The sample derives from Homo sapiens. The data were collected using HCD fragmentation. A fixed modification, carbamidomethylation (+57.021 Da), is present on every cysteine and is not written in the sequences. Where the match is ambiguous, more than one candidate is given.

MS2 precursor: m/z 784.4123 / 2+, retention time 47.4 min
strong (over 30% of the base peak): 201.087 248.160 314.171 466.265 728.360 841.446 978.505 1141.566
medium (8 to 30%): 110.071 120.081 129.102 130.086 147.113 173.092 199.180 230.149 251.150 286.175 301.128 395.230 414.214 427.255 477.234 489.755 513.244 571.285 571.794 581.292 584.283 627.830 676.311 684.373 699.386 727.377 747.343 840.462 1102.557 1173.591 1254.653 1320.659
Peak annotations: 147.113 = y(1) +K, 248.160 = y(2) +T, 395.230 = y(3) +F, 466.265 = y(4) +A, 581.292 = y(5) +D, 728.360 = y(6) +F, 841.446 = y(7) +L, 978.505 = y(8) +H, 489.755 = y(8)++, 1141.566 = y(9) +Y, 571.285 = y(9)++, 1254.653 = y(10) +I, 627.830 = y(10)++, 684.373 = y(11)++ +I, 201.087 = b(2) +AE, 314.171 = b(3) +I, 427.255 = b(4) +I, 727.377 = b(6) +YH, 840.462 = b(7) +L, 1102.557 = b(9) +FD, 1173.591 = b(10) +A, 1320.659 = b(11) +F, 129.102 = y(1)-H2O, 130.086 = y(1)-NH3, 230.149 = y(2)-H2O, 173.092 = a(2), 286.175 = a(3), 699.386 = a(6), 251.150 = HL internal, 301.128 = YH internal, 414.214 = IYH internal, 513.244 = HLFD internal, 110.071 = imm(H), 120.081 = imm(F)
ID: AEIIYHLFDAFTK (prob. 0.99)
Modifications: none; Elemental formula: C76H110N16O20; Calculated mass: 1566.8082 Da; Precursor error: +1.2 ppm; Taxon: Homo sapiens; Neutral mass: 1566.810 Da; Order taken from the database: A1-E2